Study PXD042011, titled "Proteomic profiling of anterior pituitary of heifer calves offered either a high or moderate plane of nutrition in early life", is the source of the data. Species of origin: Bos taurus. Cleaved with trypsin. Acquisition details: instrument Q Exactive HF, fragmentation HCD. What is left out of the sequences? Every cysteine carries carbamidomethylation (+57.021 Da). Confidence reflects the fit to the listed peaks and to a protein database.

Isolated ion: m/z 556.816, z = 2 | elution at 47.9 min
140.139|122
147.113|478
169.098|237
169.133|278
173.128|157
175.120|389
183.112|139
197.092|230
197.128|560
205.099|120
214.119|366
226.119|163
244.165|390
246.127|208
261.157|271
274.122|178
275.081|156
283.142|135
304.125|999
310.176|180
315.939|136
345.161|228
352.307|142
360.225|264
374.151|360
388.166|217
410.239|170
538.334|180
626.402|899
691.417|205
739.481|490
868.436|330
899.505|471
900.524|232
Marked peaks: y1+ 175.120; y6+ 626.402; y7+ 739.481; y8+ 899.505; b2+ 214.119; b3+ 374.151; y5-NH3+ 538.334; b2-NH3+ 197.092; internal-APG 226.119; internal-CLA 345.161; internal-NCL 388.166
Rank 1: VNCLAPGLIR (confidence 90%)
Mods: only the fixed ones; Calculated monoisotopic mass: 1111.6172 Da; Bonds covered: 4 of 9